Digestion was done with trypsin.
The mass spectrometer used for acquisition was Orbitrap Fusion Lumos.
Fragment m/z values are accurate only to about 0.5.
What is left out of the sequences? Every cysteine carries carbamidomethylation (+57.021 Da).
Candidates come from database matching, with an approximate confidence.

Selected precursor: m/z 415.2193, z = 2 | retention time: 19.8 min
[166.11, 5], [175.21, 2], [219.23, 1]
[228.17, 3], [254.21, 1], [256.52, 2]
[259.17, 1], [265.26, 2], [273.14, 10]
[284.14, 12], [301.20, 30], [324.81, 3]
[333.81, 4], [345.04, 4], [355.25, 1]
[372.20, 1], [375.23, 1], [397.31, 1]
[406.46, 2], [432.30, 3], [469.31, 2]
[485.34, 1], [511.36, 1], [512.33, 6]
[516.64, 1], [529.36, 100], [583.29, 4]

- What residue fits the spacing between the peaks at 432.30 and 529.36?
  It works out to 97.06, which fits proline (P) (residue mass 97.05).

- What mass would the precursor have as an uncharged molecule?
  Using (m/z − 1.00728) × 2, the mass is 828.424 Da.

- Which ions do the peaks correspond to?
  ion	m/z
y1 +R	175.21
y4 +GVT	432.30
y5 +P	529.36
y5++	265.26
y6++ +H	333.81
b2 +YH	301.20
b4++ +PG	228.17
y5-NH3	512.33
y6-H2O++	324.81
b2-NH3	284.14
a2	273.14
precursor-H2O++	406.46

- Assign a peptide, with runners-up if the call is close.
  YHPGVTR
Reliability: 0.99
Alternatives: none found

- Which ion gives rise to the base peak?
  Peak m/z 529.36 -> y5: the last 5 residues (PGVTR), charge 1+.